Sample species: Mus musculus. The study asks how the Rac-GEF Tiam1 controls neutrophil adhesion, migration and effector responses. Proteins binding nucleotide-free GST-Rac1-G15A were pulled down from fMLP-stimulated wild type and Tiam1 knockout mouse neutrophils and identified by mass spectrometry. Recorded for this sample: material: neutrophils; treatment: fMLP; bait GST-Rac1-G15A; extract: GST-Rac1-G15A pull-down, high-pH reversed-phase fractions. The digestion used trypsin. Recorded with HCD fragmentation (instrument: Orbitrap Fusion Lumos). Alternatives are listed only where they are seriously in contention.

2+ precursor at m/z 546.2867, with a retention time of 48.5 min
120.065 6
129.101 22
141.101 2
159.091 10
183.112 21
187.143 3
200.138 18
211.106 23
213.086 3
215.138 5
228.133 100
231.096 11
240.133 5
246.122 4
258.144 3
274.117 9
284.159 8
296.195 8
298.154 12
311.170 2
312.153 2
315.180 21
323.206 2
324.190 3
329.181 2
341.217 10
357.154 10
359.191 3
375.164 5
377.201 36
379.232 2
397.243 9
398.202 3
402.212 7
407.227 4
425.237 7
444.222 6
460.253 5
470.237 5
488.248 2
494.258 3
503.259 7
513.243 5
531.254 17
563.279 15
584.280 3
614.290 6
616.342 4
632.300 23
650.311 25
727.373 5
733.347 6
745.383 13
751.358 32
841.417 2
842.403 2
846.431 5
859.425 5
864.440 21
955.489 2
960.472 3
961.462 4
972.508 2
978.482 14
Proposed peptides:
#1 LNLTSWKET (prob. 99%)
Calculated mass: 1090.5659 Da; Share of listed intensity explained: 76%; Bonds covered: 7 of 8; Protein match: Myeloperoxidase (Mpo, P11247); Position in protein: 710-718; Observed mass: 1090.559 Da
Assignments:
* 120.065 = y1
* 159.091 = immonium W
* 187.143 = int. LT-CO
* 200.138 = a2
* 211.106 = b2-NH3
* 215.138 = int. LT
* 228.133 = b2
* 231.096 = y2-H2O
* 240.133 = int. KE-H2O
* 246.122 = int. SW-CO
* 258.144 = int. KE
* 274.117 = int. SW
* 311.170 = int. NLT-H2O
* 315.180 = int. WK
* 323.206 = b3-H2O
* 324.190 = b3-NH3
* 329.181 = int. NLT
* 341.217 = b3
* 357.154 = int. TSW-H2O
* 359.191 = y3-H2O
* 375.164 = int. TSW
* 377.201 = y3
* 402.212 = int. SWK
* 425.237 = b4-NH3
* 444.222 = int. WKE
* 488.248 = int. LTSW
* 503.259 = int. TSWK
* 531.254 = int. SWKE
* 563.279 = y4
* 632.300 = y5-H2O
* 650.311 = y5
* 733.347 = y6-H2O
* 751.358 = y6
* 846.431 = y7-H2O
* 864.440 = y7
* 955.489 = b8-NH3
* 960.472 = y8-H2O
* 961.462 = y8-NH3
* 972.508 = b8
* 978.482 = y8